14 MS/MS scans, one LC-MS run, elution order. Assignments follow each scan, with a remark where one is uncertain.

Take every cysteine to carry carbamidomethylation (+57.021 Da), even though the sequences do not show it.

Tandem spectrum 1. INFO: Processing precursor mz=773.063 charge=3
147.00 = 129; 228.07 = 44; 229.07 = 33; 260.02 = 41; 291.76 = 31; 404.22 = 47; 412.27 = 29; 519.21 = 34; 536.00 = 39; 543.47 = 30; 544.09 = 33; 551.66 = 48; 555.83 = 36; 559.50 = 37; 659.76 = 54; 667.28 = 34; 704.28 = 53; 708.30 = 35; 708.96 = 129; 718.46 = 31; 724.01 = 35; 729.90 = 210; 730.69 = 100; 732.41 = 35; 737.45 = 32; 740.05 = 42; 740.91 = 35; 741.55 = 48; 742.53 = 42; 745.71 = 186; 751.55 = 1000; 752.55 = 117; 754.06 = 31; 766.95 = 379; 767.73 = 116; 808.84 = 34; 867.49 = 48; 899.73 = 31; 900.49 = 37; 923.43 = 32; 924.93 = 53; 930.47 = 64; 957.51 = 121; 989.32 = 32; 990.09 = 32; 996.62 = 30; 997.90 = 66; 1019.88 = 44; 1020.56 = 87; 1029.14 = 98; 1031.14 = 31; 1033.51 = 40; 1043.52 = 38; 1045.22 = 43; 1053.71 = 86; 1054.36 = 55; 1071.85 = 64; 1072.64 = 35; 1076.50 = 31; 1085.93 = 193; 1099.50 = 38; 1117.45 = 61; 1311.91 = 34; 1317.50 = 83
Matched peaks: p-H2O+++ (766.95) | y19+++ (729.90) | b19++ (1085.93) | y1 (147.00) | y13++ (708.96) | b18++ (1029.14) | y9 (1020.56) | y12 (1317.50) | y10 (1117.45) | y4 (404.22) | b7 (900.49) | y5 (519.21)
Candidate peptides:
  EPQRM(ox)IEVSIPVRMDDGSLK at M+1	98%
Modifications: oxidation on M5
Monoisotopic mass: 2315.1614 Da
Explained intensity: 30%
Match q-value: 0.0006
Protein's organism: Filifactor alocis
Order not shown by the fragments: P2-E7, S9-I10, V12-D15, G17-S18

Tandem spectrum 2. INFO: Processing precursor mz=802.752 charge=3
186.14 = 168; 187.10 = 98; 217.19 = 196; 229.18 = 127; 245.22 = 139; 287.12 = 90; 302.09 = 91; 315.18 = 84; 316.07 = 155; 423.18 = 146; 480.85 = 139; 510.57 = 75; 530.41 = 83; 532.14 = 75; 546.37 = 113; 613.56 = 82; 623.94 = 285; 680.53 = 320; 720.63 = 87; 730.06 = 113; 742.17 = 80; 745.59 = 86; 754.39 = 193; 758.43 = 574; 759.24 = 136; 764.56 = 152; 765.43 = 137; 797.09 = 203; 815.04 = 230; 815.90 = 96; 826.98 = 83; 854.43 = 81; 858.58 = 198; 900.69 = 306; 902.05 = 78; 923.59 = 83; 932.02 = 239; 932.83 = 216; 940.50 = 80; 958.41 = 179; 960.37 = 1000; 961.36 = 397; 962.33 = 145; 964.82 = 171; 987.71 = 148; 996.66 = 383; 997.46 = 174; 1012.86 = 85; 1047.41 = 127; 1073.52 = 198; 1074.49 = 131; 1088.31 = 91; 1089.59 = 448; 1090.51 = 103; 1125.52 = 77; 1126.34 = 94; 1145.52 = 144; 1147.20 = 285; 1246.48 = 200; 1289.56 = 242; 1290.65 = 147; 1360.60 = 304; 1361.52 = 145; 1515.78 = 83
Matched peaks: y10 (960.37) | y16++ (758.43) | y22++ (1089.59) | y10 isotope (961.36) | y20++ (996.66) | y14++ (680.53) | y23++ (1147.20) | y13++ (623.94) | y19++ (932.02) | y17++ (815.04) | p-H2O+++ (797.09) | y18++ (858.58) | y8 (764.56) | y20-H2O++ or b20++ (987.71) | y12 (1145.52) | y5++ (245.22) | y10++ (480.85) | b10 (1047.41) | b2 (229.18) | y15++ (730.06) | y6 (546.37) | b22++ (1088.31) | y16 (1515.78)
Candidate peptides:
  LN(deam)GEEM(ox)SIGVITGKPVAFGGSLGR	98%
Modifications: deamidation on N2 and oxidation on M6
Monoisotopic mass: 2405.2261 Da
Explained intensity: 52%
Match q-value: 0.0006
Protein's organism: Filifactor alocis
Order not shown by the fragments: G3-E4, G13-K14, P15-V16, A17-F18, G20-L22, G23-R24

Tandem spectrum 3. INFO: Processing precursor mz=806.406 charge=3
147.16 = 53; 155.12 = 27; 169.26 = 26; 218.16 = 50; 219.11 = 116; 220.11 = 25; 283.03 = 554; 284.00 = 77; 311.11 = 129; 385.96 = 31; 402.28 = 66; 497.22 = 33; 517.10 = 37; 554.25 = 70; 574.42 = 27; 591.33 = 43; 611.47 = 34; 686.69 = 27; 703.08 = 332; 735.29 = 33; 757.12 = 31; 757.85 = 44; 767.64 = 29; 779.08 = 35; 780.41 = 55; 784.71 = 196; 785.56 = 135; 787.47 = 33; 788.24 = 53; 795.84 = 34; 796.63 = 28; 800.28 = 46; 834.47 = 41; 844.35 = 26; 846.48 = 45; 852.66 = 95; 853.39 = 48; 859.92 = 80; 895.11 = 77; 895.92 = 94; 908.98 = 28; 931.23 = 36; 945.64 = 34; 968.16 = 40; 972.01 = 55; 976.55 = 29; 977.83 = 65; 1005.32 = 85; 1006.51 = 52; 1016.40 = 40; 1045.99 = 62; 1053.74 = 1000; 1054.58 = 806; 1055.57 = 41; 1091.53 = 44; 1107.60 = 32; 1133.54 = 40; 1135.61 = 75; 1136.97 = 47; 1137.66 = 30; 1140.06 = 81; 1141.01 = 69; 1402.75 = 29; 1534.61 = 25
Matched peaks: y20++ (1053.74) | a2 (283.03) | y20+++ (703.08) | b2 (311.11) | y19++ (1005.32) | y16++ (859.92) | y17++ (895.11) | y4 (402.28) | y1 (147.16) | y2 (218.16) | p-H2O+++ (800.28) | y8 (787.47) | y18++ (976.55) | y6 (574.42)
Candidate peptides:
  M(ox)YPGYAQAFRTDIVNVGDIAAK at M+1	98%
Modifications: oxidation on M1
Monoisotopic mass: 2415.1893 Da
Explained intensity: 44%
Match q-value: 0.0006
Protein's organism: Filifactor alocis
Order not shown by the fragments: M1-Y2, Q7-V14, N15-V16, G17-D18, I19-A20

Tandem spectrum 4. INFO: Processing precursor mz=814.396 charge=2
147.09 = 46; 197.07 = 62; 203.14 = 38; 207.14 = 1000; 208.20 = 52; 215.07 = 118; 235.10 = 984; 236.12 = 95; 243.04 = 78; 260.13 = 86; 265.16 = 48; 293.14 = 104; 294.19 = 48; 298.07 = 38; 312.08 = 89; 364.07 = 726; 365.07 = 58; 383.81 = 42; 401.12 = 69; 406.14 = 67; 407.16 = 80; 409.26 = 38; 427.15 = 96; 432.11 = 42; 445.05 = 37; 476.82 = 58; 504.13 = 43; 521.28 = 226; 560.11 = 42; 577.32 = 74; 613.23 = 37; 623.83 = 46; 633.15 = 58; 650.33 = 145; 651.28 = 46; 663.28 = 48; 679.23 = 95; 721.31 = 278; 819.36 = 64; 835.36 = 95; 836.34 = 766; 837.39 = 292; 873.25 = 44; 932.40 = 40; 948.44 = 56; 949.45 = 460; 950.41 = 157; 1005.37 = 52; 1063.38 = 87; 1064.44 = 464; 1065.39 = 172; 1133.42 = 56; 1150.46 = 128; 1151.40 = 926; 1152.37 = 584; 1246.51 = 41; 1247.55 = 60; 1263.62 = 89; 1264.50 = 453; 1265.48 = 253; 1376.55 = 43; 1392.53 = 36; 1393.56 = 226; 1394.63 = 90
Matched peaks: a2 (207.14) | b2 (235.10) | y10 (1151.40) | y7 (836.34) | b3 (364.07) | y10 isotope (1152.37) | y9 (1064.44) | y8 (949.45) | y11 (1264.50) | y7 isotope (837.39) | y6 (721.31) | y11 isotope (1265.48) | y4 (521.28) | y12 (1393.56) | y9 isotope (1065.39) | y8 isotope (950.41) | y5 (650.33) | b6 (679.23) | y12 isotope (1394.63) | y2 (260.13) | y3 (407.16) | y2-NH3 (243.04) | y7-NH3 (819.36) | y11-NH3 (1247.55) | b3 isotope (365.07) | y10-H2O (1133.42) | y11-H2O++ (623.83) | y1 (147.09) | y4-NH3 (504.13) | y12-NH3 (1376.55) | y11-H2O (1246.51) | y8-NH3 (932.40)
Candidate peptides:
  AYELSDIN(deam)AENFIK	99%
Modifications: deamidation on N8
Monoisotopic mass: 1626.7777 Da
Explained intensity: 82%
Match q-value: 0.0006
Protein's organism: Filifactor alocis
Order not shown by the fragments: A1-Y2

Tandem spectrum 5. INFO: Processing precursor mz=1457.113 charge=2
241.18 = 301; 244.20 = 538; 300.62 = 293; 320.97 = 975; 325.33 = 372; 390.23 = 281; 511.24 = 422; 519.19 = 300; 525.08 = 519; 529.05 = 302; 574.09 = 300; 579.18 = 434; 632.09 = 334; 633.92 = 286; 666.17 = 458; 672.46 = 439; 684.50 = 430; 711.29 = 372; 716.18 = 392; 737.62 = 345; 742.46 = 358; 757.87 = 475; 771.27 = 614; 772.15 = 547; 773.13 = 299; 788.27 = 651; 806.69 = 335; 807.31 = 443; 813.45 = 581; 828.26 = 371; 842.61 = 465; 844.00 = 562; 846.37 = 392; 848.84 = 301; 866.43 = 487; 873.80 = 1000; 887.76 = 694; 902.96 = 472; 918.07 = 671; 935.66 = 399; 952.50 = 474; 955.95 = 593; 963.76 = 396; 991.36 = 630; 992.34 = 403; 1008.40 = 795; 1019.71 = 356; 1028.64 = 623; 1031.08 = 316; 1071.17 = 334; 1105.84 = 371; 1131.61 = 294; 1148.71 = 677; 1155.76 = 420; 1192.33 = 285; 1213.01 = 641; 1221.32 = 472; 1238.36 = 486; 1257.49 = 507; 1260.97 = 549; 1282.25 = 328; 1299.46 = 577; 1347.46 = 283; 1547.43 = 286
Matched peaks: b7 (788.27) | b7-NH3 (771.27) | y11 (1238.36) | y6 (666.17) | y5 (579.18) | b12 (1347.46)
Candidate peptides:
  QGEMNEVTEEAEVEVVEENTSNSTEE at M+1	60%

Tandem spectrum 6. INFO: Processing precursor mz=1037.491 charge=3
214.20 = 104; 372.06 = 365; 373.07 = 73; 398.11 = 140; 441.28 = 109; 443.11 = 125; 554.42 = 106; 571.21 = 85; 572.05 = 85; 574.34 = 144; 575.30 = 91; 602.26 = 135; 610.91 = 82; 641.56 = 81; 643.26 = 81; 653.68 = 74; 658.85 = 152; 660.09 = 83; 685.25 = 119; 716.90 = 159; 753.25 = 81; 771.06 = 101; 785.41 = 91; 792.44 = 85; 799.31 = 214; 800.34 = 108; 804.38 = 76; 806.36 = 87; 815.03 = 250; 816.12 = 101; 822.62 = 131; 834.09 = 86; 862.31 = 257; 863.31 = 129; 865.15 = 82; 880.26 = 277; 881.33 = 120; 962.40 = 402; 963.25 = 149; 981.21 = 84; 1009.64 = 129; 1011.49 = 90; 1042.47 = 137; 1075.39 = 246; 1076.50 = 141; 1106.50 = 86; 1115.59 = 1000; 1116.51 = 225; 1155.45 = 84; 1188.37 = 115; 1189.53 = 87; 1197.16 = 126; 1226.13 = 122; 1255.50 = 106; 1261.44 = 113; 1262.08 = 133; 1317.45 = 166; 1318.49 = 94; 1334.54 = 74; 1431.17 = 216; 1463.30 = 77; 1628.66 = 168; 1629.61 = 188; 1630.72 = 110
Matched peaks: y20++ (1115.59) | y8 (962.40) | b3-NH3 (372.06) | b8 (880.26) | b8-H2O (862.31) | y14++ (815.03) | y9 (1075.39) | y7 (799.31) | y14 isotope (1629.61) | y14 (1628.66) | y11 (1317.45) | y8 isotope (963.25) | y9 isotope (1076.50) | b8-H2O isotope (863.31) | y18++ (1009.64) | y21++ (1197.16) | b4-NH3 (443.11) | b8 isotope (881.33) | y6 (685.25) | y10 (1188.37) | y23++ (1261.44) | y7 isotope (800.34) | y11 isotope (1318.49) | y10 isotope (1189.53) | b5-H2O (571.21) | y17++ (981.21) | b6-NH3 (643.26) | b14-H2O (1463.30) | b13 (1334.54) | b3-NH3 isotope (373.07)
Candidate peptides:
  QLM(ox)AEAGYPDGQGFPTIELLYNTNEGHK at M+1	90%
Modifications: oxidation on M3
Monoisotopic mass: 3108.4499 Da
Explained intensity: 60%
Protein's organism: Filifactor alocis
Order not shown by the fragments: Q1-E5, A6-G7, P9-D10, Q12-G13, P15-I17, T23-K28

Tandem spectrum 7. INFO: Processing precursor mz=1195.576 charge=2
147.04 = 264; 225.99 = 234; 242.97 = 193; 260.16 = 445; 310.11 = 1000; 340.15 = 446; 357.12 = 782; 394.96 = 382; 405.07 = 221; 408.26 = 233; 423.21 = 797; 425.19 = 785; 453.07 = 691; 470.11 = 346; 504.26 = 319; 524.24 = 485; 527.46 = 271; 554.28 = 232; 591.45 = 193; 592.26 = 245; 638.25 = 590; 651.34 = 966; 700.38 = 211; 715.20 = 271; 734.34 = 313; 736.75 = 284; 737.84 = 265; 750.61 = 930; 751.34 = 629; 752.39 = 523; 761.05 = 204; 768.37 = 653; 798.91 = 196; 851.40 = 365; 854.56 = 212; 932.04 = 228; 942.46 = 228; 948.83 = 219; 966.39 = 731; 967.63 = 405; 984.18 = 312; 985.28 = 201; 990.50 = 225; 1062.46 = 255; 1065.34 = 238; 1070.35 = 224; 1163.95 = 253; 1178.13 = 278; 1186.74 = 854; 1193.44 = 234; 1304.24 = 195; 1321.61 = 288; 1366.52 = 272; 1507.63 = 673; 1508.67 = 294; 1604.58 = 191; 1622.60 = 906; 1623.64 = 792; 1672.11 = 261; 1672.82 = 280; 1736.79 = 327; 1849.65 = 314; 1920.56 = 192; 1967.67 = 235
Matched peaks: y5 (651.34) | y14 (1622.60) | p-H2O++ (1186.74) | y14 isotope (1623.64) | b3 (357.12) | y8 (966.39) | y13 (1507.63) | b7 (768.37) | b7-NH3 (751.34) | b6-NH3 (638.25) | b5-NH3 (524.24) | b3-NH3 (340.15) | y2 (260.16) | y7 (851.40) | b4 (470.11) | y4 (504.26) | y16 (1849.65) | y13 isotope (1508.67) | y11 (1321.61) | y1 (147.04) | y9-NH3 (1062.46) | y10 (1193.44) | b2-NH3 (225.99) | b2 (242.97)
Candidate peptides:
  QNNIANIN(deam)GEQNIDTVFEDIK	85%
Modifications: deamidation on N8
Monoisotopic mass: 2389.1397 Da
Explained intensity: 48%
Protein's organism: Filifactor alocis
Order not shown by the fragments: Q1-N2, N6-I7, G9-E10, N12-I13, T15-V16, E18-D19

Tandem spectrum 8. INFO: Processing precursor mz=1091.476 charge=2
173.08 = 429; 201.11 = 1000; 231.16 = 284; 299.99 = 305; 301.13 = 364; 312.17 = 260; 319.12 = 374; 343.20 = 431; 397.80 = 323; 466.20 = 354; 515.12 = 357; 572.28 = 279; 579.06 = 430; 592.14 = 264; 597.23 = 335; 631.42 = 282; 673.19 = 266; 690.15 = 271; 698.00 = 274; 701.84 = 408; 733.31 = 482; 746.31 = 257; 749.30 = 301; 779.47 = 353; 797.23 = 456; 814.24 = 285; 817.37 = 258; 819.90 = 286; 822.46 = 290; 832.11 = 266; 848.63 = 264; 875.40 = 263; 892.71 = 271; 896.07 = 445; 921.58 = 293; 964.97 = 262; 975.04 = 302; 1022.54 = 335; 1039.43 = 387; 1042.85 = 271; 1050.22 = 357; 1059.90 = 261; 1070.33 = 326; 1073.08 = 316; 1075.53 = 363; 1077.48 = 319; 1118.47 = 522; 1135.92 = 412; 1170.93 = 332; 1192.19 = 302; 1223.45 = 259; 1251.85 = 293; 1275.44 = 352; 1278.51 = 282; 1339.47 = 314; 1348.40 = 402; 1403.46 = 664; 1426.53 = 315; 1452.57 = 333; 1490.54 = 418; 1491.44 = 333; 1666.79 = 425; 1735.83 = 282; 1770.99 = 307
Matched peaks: b2 (201.11) | y13 (1403.46) | y7 (797.23) | a2 (173.08) | y14 (1490.54) | y3 (319.12) | y4 (466.20) | y11 (1275.44) | y14 isotope (1491.44) | b3 (299.99) | b6-H2O (673.19) | b8-H2O (817.37)
Candidate peptides:
  VTVEDFSGADDTFSMLM(ox)GDK at M+1	90%
Modifications: oxidation on M17
Monoisotopic mass: 2179.9290 Da
Explained intensity: 24%
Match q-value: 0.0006
Protein's organism: Filifactor alocis
Order not shown by the fragments: V1-T2, E4-F6, G8-A9, D10-F13, S14-L16, G18-K20

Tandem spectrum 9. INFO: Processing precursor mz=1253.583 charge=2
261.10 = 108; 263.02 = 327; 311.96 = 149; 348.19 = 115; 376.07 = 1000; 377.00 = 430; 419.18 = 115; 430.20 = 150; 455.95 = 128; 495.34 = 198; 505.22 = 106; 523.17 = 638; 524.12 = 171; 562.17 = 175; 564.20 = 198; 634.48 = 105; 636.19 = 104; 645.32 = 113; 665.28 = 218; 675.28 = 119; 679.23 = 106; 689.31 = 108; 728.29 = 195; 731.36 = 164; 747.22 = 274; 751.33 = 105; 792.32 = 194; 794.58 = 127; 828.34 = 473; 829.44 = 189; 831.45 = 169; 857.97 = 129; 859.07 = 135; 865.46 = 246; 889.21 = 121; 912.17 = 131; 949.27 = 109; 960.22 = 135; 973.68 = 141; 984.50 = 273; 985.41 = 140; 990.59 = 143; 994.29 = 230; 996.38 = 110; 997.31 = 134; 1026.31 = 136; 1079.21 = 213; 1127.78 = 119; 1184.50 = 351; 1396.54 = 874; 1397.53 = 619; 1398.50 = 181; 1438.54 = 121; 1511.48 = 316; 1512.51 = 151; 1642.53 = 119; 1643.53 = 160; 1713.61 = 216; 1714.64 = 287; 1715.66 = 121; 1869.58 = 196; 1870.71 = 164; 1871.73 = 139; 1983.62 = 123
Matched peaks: b3 (376.07) | y14 (1396.54) | b4 (523.17) | y14 isotope (1397.53) | y8 (828.34) | y12 (1184.50) | b2 (263.02) | y15 (1511.48) | y15-H2O++ (747.22) | y10 (984.50) | b9 (994.29) | y7 (665.28) | y17 (1713.61) | y6 (564.20) | b7 (792.32) | y8 isotope (829.44) | b4 isotope (524.12) | y15 isotope (1512.51) | y10 isotope (985.41) | b6-H2O (675.28) | y16 (1642.53) | a3 (348.19) | b4-H2O (505.22) | b5 (636.19)
Candidate peptides:
  M(ox)DLFLGVAMDPDAEGVYTTGTSAK at M+1	99%
Modifications: oxidation on M1
Monoisotopic mass: 2504.1451 Da
Explained intensity: 55%
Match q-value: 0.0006
Protein's organism: Filifactor alocis
Order not shown by the fragments: M1-D2, G6-V7, P11-D12, A13-E14, G15-V16, T19-K24

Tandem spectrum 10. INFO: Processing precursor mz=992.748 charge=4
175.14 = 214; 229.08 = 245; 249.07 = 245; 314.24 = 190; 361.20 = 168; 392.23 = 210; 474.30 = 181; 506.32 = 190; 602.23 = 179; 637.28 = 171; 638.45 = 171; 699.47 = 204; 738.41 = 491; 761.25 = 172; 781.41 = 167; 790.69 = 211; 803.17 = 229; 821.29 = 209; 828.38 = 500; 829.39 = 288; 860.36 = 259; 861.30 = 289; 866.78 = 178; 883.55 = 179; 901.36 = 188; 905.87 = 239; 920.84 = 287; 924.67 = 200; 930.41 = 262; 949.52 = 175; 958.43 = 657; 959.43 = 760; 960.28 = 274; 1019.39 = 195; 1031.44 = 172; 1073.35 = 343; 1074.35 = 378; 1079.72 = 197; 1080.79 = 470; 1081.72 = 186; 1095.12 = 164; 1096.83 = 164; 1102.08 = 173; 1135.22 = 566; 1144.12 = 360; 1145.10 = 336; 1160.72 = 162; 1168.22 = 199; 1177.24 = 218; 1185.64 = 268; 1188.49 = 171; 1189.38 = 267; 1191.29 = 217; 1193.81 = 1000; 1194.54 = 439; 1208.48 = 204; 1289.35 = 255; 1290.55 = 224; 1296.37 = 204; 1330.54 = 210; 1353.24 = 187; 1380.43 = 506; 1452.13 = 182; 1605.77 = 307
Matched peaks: y21++ (1193.81) | y17++ (959.43) | y8 (958.43) | y24++ (1380.43) | y6 (738.41) | y20++ (1144.12) | y9 (1073.35) | b8-NH3 (861.30) | b8-H2O (860.36) | y11 (1289.35) | y11 isotope (1290.55) | y1 (175.14) | b25-H2O++ (1330.54) | b12 (1208.48) | y7 (901.36) | y26++ (1452.13) | y4 (474.30) | y15++ (866.78) | b9 or y25+++ (949.52) | b7-H2O (761.25) | y5 (637.28) | y10 (1188.49) | y3 (361.20)
Candidate peptides:
  VSYAINMVAN(deam)GSPYIVQNQALKPFATDDGYTYLSVR at M+1	75%
  VSYAINMVANGSPYIVQNQALKPFATDDGYTYLSVR at M+2	5%

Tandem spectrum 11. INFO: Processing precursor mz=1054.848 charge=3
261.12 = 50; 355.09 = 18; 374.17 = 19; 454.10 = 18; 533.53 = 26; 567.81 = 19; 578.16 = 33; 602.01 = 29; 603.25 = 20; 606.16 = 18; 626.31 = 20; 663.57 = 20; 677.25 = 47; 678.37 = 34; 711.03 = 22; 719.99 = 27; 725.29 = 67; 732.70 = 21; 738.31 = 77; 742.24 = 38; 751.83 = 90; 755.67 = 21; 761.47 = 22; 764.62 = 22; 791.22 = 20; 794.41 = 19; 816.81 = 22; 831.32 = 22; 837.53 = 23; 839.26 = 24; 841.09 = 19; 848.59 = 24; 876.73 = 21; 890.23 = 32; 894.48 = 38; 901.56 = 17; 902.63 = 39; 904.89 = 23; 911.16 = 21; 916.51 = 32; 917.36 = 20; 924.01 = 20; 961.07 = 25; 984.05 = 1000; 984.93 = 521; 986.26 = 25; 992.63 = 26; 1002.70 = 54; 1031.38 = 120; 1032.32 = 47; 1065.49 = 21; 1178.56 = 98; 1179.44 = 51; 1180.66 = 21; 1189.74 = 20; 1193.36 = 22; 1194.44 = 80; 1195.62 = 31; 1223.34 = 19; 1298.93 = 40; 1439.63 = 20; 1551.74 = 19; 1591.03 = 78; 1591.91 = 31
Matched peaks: y9 (1031.38) | b10 (1178.56) | b6 (725.29) | b10 isotope (1179.44) | y2 (261.12) | y6 (677.25) | y9 isotope (1032.32) | y5 (578.16) | y17++ (992.63) | b9 (1065.49) | b5 (626.31) | b13 (1551.74)
Candidate peptides:
  EFLHVVPNELPYLATSCCPAWVSMVNK at M+1	90%
Modifications: only the fixed ones
Monoisotopic mass: 3160.5184 Da
Explained intensity: 17%
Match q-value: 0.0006
Protein's organism: Filifactor alocis
Order not shown by the fragments: E1-V5, P7-E9, P11-L13, A14-C18, P19-W21, S23-V25, N26-K27

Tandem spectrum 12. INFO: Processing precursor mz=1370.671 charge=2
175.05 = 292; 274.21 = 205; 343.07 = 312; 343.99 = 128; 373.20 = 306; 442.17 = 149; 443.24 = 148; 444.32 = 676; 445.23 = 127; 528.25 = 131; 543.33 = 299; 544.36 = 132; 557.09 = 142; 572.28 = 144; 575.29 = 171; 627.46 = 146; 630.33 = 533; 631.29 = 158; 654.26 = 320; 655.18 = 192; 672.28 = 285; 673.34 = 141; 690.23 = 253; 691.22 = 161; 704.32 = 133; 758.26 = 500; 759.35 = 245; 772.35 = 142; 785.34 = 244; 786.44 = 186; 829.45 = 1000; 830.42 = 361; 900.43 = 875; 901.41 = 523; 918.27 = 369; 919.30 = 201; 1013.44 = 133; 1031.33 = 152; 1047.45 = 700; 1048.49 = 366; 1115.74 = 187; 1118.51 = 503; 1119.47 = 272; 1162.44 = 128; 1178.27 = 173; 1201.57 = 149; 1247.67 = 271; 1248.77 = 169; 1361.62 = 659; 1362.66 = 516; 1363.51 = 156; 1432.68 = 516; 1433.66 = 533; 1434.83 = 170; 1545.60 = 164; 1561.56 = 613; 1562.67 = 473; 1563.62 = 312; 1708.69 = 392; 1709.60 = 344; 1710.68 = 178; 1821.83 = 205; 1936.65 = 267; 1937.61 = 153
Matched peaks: y8 (829.45) | y9 (900.43) | y10 (1047.45) | y4 (444.32) | y13 (1361.62) | y15 (1561.56) | y6 (630.33) | y14 isotope (1433.66) | y9 isotope (901.41) | y13 isotope (1362.66) | y14 (1432.68) | y11 (1118.51) | y7 (758.26) | y15 isotope (1562.67) | y16 (1708.69) | b9 (918.27) | y10 isotope (1048.49) | y8 isotope (830.42) | y16 isotope (1709.60) | b4-H2O (343.07) | y3 (373.20) | y5 (543.33) | y1 (175.05) | b7-H2O or y13-H2O++ (672.28) | y11 isotope (1119.47) | y12 (1247.67) | b7 (690.23) | y7 isotope (759.35) | b8-H2O (785.34) | y2 (274.21) | y17 (1821.83) | b9 isotope (919.30) | b6 (575.29) | y12 isotope (1248.77) | y6 isotope (631.29) | b10 (1031.33) | b5-H2O (442.17) | y15-H2O++ (772.35) | b6-H2O (557.09) | b10-H2O (1013.44) | y5 isotope (544.36) | y4 isotope (445.23)
Candidate peptides:
  AGMTVDDIDLFEANEAFAAQSVAVVR at M+1	99%
Modifications: none
Monoisotopic mass: 2738.3221 Da
Explained intensity: 80%
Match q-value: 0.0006
Protein's organism: Filifactor alocis
Order not shown by the fragments: A1-D6, I8-D9

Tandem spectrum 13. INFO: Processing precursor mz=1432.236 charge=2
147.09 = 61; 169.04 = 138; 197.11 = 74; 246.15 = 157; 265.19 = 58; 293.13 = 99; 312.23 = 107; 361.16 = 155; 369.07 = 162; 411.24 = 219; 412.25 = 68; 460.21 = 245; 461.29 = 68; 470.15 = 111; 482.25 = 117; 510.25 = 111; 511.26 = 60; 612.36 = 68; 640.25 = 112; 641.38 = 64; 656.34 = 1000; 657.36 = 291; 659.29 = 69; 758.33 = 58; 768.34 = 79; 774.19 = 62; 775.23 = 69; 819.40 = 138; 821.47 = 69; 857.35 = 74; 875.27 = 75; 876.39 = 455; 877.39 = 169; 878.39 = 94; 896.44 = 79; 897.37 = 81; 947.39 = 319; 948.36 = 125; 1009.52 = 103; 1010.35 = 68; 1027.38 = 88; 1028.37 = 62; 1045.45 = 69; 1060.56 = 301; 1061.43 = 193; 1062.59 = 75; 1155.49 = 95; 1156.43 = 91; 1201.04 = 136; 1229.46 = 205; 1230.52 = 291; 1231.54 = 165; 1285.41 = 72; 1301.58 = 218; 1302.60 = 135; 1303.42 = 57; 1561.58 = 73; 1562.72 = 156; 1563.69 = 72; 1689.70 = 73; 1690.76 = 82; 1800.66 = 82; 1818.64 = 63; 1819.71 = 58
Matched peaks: y6 (656.34) | y8 (876.39) | y9 (947.39) | y10 (1060.56) | y12 (1230.52) | y6 isotope (657.36) | y4 (460.21) | y13 (1301.58) | y25++ (1229.46) | y10 isotope (1061.43) | y8 isotope (877.39) | b12 (1231.54) | y2 (246.15) | b15 (1562.72) | y3 (361.16) | y7 (819.40) | y24++ (1201.04) | b13 (1302.60) | y9 isotope (948.36) | b2 (293.13) | b10-H2O (1027.38) | b8 (875.27) | b8-H2O (857.35) | y17 (1689.70) | b15 isotope (1563.69) | b13-NH3 (1285.41) | b6 (659.29) | b10 (1045.45) | y4 isotope (461.29) | b10-H2O isotope (1028.37) | b7 (774.19) | y1 (147.09) | a2 (265.19) | b13 isotope (1303.42)
Candidate peptides:
  EYIGPVDTGIQ(deam)GAMEAGILAGYPVVDVK	50%
  EYIGPVDTGIQGAMEAGILAGYPVVDVK at M+1	40%
Protein's organism: Filifactor alocis

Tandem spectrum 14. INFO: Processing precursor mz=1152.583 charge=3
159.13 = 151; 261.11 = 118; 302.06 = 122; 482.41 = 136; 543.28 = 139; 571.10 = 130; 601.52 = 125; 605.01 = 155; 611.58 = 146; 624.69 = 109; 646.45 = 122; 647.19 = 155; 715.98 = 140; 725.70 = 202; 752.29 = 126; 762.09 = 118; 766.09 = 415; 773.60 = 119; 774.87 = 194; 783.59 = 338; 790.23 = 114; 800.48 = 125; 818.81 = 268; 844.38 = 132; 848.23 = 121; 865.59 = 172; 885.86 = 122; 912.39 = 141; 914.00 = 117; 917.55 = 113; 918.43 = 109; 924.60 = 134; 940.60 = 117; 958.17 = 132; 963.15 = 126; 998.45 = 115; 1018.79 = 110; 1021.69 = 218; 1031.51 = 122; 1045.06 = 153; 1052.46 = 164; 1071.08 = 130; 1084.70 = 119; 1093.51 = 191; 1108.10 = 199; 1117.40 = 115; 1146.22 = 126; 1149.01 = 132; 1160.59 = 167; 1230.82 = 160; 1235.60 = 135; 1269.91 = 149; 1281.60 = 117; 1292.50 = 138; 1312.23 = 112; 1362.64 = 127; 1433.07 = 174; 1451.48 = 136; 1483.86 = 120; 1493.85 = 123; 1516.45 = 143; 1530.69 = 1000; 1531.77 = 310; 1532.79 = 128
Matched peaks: y15 (1530.69) | y15++ (766.09) | b13++ (783.59) | y15 isotope (1531.77) | b7 (865.59) | y11 (1160.59) | W immonium (159.13) | b22++ (1269.91) | b10 (1235.60) | y13 (1362.64) | b16++ (963.15) | y8-H2O (800.48) | y10 (1031.51) | y12++ (646.45) | y9 (917.55)
Candidate peptides:
  KITMDEFWALNTDIFVPAAMENVLTAETVGK at M+1	85%
Modifications: none
Monoisotopic mass: 3453.7200 Da
Explained intensity: 34%
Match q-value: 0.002
Protein's organism: Filifactor alocis
Order not shown by the fragments: K1-F7, W8-L10, N11-D13, I14-V16, P17-A18, V23-K31

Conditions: The sample originates from Filifactor alocis. The study compares the whole proteomes of a Filifactor alocis reference strain and nine clinical oral isolates by label-free quantification, in triplicate cultures per strain. Strains carrying the RTX toxin gene ftxA are compared with strains lacking it. Sample conditions: material: cells; medium: fastidious anaerobe agar; time: 3 days; extract: tryptic digest (PreOmics iST). The protease used was trypsin. MS2 spectra: HCD, acquired on Orbitrap Fusion. Low-resolution MS/MS; allow 0.5 m/z on fragment masses.